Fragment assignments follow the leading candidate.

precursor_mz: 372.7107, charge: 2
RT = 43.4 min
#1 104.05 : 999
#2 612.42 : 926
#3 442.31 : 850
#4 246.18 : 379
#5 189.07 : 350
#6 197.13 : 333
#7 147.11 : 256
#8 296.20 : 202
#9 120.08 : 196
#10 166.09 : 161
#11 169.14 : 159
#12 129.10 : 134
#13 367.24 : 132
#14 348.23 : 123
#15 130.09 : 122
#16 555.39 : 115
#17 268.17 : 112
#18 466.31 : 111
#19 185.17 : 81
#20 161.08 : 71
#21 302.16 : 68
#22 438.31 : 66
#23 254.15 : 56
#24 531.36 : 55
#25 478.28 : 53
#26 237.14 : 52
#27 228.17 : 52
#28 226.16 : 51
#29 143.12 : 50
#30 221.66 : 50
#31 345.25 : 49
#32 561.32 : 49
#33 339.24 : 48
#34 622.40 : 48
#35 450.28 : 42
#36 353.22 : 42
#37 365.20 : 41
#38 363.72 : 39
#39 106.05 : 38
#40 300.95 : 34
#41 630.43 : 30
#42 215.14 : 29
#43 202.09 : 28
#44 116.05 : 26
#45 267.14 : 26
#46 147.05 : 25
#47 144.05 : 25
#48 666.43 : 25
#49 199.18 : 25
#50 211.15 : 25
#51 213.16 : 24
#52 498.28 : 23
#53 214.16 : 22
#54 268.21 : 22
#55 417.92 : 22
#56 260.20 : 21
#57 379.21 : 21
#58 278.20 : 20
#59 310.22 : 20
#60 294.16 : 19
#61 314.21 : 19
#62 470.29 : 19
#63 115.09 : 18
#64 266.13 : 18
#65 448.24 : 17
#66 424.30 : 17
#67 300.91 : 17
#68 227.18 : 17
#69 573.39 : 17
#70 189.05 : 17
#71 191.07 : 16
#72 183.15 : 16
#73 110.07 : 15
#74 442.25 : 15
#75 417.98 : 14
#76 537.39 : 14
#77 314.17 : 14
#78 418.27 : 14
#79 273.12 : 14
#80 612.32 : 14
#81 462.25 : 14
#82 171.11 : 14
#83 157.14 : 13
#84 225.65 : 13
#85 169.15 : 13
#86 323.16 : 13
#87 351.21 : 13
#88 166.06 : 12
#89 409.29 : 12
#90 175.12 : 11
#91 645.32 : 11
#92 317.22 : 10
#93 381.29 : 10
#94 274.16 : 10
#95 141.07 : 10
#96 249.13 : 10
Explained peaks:
166.09 → y1
267.14 → y2
237.14 → b2
294.16 → b3
365.20 → b4
478.28 → b5
249.13 → y2-H2O
314.17 → y6-H2O²⁺
561.32 → b6-H2O
110.07 → Imm-H
120.08 → Imm-F
Interpretation: VHGALTF
Confidence: medium, 75%
Observed mass: 743.407 Da

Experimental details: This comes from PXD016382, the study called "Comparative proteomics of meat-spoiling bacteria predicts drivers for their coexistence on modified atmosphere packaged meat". Proteolytic enzyme: trypsin. Tandem mass spectra were obtained on Q Exactive HF-X by means of HCD fragmentation.